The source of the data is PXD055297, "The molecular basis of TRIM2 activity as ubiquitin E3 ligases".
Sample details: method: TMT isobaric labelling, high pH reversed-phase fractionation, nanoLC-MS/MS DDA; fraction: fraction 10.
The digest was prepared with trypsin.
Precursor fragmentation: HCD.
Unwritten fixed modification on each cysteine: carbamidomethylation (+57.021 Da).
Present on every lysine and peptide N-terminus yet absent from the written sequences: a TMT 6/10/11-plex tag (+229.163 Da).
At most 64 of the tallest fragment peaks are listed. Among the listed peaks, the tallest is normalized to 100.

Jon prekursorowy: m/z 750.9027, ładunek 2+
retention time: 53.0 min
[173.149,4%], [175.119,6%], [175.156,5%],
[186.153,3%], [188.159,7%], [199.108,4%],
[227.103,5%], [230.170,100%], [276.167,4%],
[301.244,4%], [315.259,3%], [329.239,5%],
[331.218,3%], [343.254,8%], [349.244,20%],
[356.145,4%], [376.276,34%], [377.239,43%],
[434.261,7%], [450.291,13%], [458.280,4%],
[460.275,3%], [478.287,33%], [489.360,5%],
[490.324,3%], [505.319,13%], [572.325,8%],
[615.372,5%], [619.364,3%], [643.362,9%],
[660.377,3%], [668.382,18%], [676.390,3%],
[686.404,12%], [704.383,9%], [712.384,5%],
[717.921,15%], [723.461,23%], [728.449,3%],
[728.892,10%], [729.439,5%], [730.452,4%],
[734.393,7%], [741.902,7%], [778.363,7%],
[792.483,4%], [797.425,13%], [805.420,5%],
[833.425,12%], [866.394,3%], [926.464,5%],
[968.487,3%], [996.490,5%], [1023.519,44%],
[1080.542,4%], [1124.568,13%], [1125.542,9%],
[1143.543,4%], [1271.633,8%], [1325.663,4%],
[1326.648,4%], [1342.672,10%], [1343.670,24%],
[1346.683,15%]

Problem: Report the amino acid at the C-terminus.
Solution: K, that is, lysine.

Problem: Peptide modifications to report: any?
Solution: No, none.

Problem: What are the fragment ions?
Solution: int. TP = 199.108, int. PE = 227.103, tag ion = 230.170, a1 = 349.244, int. PEE = 356.145, y1 = 376.276, b1 = 377.239, a2 = 450.291, b2-H2O = 460.275, b2 = 478.287, y2 = 505.319, y3 = 668.382, a4 = 676.390, b4 = 704.383, prec-H2O²⁺ = 741.902, y4 = 797.425, b5 = 833.425, y5 = 926.464, a6 = 968.487, b6 = 996.490, y6 = 1023.519, y7 = 1124.568

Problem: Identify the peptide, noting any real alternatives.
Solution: FTPEEYEK 0.99